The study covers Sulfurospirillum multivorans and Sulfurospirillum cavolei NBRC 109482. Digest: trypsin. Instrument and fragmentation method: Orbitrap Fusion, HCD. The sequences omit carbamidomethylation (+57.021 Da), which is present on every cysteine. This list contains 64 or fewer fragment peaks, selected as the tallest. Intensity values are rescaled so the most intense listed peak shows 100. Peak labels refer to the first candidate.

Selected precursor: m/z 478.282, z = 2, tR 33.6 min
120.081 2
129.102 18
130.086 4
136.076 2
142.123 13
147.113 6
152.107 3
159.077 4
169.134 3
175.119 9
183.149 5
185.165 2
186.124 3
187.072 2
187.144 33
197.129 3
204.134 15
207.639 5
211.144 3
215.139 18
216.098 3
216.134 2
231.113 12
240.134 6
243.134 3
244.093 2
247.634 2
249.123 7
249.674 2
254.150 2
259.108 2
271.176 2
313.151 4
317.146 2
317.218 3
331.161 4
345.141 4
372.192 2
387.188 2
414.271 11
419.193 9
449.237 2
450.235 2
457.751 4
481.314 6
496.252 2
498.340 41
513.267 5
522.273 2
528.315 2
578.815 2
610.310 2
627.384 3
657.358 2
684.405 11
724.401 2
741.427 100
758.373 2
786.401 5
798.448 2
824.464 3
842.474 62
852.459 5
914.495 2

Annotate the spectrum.
175.119  y(1)
498.340  y(4)
249.674  y(4)²⁺
627.384  y(5)
684.405  y(6)
741.427  y(7)
842.474  y(8)
215.139  b(2)
271.176  y(2)-NH3
481.314  y(4)-NH3
724.401  y(7)-NH3
824.464  y(8)-H2O
197.129  b(2)-H2O
254.150  b(3)-H2O
187.144  a(2)
159.077  internal TG
183.149  internal PL-CO
187.072  internal GE
211.144  internal PL
216.098  internal TGG
244.093  internal GGE
345.141  internal TGGE

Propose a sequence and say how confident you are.
ITGGEPLLR (prob. 0.99)

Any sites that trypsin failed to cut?
Missed sites: 0.

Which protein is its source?
GTP 3',8-cyclase (moaA, A0A2D3WB41, Sulfurospirillum cavolei), residues 65 to 73; the same sequence is also encoded elsewhere (other genes: 1).